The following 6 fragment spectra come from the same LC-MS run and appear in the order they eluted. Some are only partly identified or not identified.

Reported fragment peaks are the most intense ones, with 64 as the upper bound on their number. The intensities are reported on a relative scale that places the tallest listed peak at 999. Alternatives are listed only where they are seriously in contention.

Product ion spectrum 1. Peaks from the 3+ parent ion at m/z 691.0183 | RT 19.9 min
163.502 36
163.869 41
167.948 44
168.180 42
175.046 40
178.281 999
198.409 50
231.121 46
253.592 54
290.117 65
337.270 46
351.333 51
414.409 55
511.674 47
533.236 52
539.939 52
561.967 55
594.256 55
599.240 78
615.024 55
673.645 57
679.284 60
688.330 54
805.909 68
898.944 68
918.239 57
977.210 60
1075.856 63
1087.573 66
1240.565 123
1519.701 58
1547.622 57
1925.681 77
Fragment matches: y4^2 (231.121); y9 (1087.573); b13^2 (805.909); b15^2 +GE (898.944)
Ranked matches:
1. RIEEQQAELDEIRGEQK | 0.55

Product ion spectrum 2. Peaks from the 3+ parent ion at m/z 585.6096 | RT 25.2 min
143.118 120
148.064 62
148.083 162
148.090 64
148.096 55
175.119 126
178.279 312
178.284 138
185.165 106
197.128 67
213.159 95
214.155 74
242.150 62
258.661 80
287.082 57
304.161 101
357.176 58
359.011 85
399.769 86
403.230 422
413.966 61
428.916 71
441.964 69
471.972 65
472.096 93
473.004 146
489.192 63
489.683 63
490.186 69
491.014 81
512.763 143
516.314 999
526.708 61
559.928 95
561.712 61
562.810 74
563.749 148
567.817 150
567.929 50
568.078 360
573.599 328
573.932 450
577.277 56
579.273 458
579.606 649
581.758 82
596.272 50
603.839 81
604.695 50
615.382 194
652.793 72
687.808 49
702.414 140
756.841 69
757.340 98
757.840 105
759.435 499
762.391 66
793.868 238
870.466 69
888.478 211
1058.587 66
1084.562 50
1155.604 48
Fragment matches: none made
Ranked matches: unidentified

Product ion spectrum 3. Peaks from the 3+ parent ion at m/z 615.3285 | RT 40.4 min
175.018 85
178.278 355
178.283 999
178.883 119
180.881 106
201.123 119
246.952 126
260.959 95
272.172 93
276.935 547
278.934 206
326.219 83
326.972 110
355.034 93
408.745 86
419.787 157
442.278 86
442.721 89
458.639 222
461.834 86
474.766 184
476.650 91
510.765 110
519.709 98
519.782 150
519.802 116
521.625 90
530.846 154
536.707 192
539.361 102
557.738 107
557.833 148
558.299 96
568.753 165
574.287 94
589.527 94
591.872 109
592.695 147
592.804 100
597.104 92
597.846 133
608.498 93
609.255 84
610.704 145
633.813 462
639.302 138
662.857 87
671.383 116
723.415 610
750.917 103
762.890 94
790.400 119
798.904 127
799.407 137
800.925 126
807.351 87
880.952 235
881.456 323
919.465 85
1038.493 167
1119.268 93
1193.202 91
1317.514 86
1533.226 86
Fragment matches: none made
Ranked matches: unknown

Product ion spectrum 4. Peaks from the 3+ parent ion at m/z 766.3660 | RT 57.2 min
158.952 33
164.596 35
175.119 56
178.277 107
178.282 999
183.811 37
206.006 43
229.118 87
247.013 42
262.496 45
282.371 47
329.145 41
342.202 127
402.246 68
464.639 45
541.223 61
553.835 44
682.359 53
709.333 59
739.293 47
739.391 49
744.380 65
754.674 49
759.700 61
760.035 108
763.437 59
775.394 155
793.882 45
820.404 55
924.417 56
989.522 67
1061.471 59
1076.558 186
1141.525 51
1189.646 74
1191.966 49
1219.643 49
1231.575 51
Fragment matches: none made
Ranked matches: unidentified

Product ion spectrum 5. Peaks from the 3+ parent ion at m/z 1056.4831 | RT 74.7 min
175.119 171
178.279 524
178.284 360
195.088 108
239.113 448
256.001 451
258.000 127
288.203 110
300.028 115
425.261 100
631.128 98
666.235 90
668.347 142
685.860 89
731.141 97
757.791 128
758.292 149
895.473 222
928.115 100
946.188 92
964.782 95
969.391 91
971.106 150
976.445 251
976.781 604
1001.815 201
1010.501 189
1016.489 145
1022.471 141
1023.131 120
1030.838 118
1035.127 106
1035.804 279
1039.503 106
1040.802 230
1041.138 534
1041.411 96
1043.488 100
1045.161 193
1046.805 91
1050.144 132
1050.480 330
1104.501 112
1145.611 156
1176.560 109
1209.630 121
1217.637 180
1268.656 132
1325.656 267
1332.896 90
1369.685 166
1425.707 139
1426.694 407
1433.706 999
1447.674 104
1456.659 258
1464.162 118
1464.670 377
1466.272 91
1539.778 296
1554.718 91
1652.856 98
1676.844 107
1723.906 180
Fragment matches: none made
Ranked matches: none found

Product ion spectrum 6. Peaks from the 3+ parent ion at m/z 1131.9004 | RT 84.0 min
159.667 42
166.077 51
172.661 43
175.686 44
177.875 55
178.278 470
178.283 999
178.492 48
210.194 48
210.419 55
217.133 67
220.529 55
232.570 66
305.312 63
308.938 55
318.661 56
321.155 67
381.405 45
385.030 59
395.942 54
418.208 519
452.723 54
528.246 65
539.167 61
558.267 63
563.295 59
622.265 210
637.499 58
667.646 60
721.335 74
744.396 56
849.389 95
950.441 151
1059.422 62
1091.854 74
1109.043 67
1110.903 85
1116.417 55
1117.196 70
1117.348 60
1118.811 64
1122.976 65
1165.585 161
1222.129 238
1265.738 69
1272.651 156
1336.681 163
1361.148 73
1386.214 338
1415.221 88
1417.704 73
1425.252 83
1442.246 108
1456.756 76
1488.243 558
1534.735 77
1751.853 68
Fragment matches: none made
Ranked matches: no confident match

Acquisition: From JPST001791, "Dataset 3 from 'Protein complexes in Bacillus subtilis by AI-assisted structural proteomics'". Taxonomy: Bacillus subtilis subsp. subtilis str. 168. In-cell crosslinking mass spectrometry with the cleavable crosslinker DSSO was used to map protein-protein interactions in Bacillus subtilis. For this dataset the soluble proteome of crosslinked cells was separated by protein size exclusion chromatography into pools, each digested, with crosslinked peptides enriched and fractionated by cation exchange and peptide size exclusion chromatography before LC-MS; results were used to validate AlphaFold-Multimer models. The sample: strain: 168; material: cells, soluble proteome; treatment: in-cell crosslinking with DSSO; extract: crosslinked peptides enriched by cation exchange and size exclusion chromatography. Digest: trypsin. Data acquired on Orbitrap Fusion Lumos.